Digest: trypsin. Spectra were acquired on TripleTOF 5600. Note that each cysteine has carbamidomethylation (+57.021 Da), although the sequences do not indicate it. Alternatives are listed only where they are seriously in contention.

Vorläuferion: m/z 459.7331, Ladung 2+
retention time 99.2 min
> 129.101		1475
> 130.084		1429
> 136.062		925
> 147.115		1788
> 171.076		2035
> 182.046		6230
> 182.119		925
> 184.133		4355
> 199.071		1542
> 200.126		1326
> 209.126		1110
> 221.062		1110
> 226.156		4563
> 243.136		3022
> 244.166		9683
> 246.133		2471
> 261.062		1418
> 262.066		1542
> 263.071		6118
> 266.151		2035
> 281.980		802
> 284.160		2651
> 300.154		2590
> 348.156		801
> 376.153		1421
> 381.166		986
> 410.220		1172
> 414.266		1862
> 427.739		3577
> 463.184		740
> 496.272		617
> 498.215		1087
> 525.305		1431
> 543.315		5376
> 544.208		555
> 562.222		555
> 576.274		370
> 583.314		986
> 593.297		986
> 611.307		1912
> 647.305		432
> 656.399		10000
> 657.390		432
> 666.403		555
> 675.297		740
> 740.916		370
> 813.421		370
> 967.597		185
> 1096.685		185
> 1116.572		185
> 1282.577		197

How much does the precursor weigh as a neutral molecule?
In daltons, 917.452, from (m/z − 1.00728) × 2.

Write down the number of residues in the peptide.
8 residues.

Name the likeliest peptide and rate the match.
DM(ox)IEGLPK (firm, 99%)

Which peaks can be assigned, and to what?
147.115,y1 +K
244.166,y2 +P
414.266,y4 +GL
543.315,y5 +E
656.399,y6 +I
263.071,b2 +DM(ox)
376.153,b3 +I
562.222,b5 +EG
675.297,b6 +L
130.084,y1-NH3
226.156,y2-H2O
525.305,y5-H2O
199.071,b2-CH4SO
544.208,b5-H2O
611.307,b6-CH4SO
348.156,a3
647.305,a6
427.739,p-CH4SO 2+
243.136,internal-IE
300.154,internal-IEG

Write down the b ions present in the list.
b2, b3, b5 and b6.